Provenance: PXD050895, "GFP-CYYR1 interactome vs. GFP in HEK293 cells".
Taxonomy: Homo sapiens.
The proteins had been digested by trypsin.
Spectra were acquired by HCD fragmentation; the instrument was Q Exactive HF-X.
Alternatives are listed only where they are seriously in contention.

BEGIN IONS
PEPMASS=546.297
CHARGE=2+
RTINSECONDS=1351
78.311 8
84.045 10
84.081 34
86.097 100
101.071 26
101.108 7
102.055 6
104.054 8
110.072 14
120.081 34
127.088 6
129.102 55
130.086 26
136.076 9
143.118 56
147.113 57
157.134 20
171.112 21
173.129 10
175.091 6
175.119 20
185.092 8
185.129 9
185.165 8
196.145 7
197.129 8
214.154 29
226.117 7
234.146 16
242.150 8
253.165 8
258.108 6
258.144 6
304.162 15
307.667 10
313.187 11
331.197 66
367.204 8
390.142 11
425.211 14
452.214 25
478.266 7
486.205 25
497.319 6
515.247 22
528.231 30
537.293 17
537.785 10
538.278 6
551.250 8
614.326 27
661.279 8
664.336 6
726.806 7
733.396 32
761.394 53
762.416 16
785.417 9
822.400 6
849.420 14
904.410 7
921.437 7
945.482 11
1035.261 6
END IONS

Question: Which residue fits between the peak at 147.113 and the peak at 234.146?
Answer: They sit 87.033 apart, and that matches serine (S) (residue mass 87.032).

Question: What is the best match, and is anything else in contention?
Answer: {"LRSEQFPSK": "99%"}

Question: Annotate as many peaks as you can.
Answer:
- 147.113: y1
- 234.146: y2
- 331.197: y3
- 478.266: y4
- 822.400: y7
- 614.326: b5
- 307.667: b5 2+
- 761.394: b6
- 945.482: b8
- 129.102: y1-H2O
- 130.086: y1-NH3
- 313.187: y3-H2O
- 253.165: b2-NH3
- 733.396: a6
- 537.293: parent-H2O 2+
- 537.785: parent-NH3 2+
- 84.045: imm. E-H2O
- 84.081: imm. K-NH3
- 86.097: imm. L/I
- 101.071: imm. Q
- 101.108: imm. K
- 102.055: imm. E
- 120.081: imm. F

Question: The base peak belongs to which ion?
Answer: The ion observed at m/z 86.097 is imm. L/I. It represents the immonium ion of leucine or isoleucine.

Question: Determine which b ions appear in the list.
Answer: b5, b6 and b8.

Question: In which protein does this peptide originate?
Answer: Programmed cell death protein 2 (PDCD2, Q16342), residues 22 to 30.